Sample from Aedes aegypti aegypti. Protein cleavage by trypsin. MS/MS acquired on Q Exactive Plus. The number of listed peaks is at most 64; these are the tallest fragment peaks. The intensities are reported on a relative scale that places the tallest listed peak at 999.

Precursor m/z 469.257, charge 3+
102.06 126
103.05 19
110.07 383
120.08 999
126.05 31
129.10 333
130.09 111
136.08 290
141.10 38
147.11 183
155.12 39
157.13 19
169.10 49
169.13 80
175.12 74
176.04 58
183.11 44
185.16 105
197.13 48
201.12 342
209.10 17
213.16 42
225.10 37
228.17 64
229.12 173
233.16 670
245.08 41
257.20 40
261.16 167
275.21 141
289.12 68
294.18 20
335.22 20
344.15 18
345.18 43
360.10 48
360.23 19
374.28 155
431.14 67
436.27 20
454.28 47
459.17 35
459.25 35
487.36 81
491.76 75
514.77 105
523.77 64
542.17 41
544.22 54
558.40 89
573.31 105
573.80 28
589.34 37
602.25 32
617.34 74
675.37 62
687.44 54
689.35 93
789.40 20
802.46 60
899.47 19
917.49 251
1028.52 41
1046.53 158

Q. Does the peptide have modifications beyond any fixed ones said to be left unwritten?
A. No, none to report.

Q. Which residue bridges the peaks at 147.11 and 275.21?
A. Observed difference: 128.10. Matching residue: lysine (K). Residue mass: 128.09.

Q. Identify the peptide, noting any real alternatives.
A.
1. FIVEDDEAIVKK, almost certain, 99%

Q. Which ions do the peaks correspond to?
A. 102.06 -> immonium E, 120.08 -> immonium F, 129.10 -> y1-H2O, 130.09 -> y1-NH3, 147.11 -> y1, 185.16 -> int(IV-CO), 201.12 -> int(VE-CO), 213.16 -> int(IV), 228.17 -> int(VK), 229.12 -> int(VE), 233.16 -> a2, 245.08 -> int(ED), 257.20 -> y2-H2O, 261.16 -> b2, 275.21 -> y2, 335.22 -> y6-H2O(2+), 344.15 -> int(VED), 360.10 -> int(EDD), 360.23 -> b3, 374.28 -> y3, 431.14 -> int(DDEA), 459.17 -> int(VEDD), 459.25 -> y8(2+), 487.36 -> y4, 514.77 -> y9-H2O(2+), 523.77 -> y9(2+), 558.40 -> y5, 573.31 -> y10(2+), 687.44 -> y6, 802.46 -> y7, 899.47 -> y8-H2O, 917.49 -> y8, 1028.52 -> y9-H2O, 1046.53 -> y9